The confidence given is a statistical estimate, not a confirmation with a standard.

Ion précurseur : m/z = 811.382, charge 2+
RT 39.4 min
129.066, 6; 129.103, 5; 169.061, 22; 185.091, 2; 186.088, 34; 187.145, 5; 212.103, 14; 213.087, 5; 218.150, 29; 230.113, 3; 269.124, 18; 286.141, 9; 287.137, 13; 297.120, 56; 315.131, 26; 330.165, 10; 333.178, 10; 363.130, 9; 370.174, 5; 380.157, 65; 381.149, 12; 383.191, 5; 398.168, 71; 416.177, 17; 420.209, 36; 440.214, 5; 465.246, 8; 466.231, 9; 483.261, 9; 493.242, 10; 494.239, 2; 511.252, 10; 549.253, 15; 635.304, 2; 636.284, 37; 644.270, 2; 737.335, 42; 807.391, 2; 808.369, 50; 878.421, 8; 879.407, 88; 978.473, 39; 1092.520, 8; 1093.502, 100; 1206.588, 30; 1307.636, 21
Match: EGQTIDVAATSESN(+0.98)AK (99%)
Formula: C65H108N18O30
Theoretical neutral mass: 1620.7479 Da
Matched intensity: 80%
Bonds covered: 12 of 15
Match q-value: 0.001
Annotated peaks: 129.103 y1-H2O | 169.061 b2-H2O | 186.088 int GQ | 212.103 int QT-H2O | 218.150 y2 | 230.113 int QT | 286.141 int DVA | 287.137 a3 | 297.120 b3-H2O | 315.131 b3 | 330.165 int TID | 333.178 y3 | 398.168 b4-H2O | 416.177 b4 | 420.209 y4 | 511.252 b5-H2O | 549.253 y5 | 636.284 y6 | 737.335 y7 | 808.369 y8 | 879.407 y9 | 978.473 y10 | 1093.502 y11 | 1206.588 y12 | 1307.636 y13

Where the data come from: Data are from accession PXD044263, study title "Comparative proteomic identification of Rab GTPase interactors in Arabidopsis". Organism: Arabidopsis thaliana. Experimental condition: strain: Col-0; material: roots; treatment: naphthyl acetic acid; dose: 5 µM; time: 3 days after treatment (17 days growth); medium: 0.3x Murashige and Skoog, 1% sucrose, liquid; extract: anti-GFP co-immunoprecipitation of crosslinked microsomes. Digestion enzyme: trypsin. The experiment used Q Exactive as its mass spectrometer.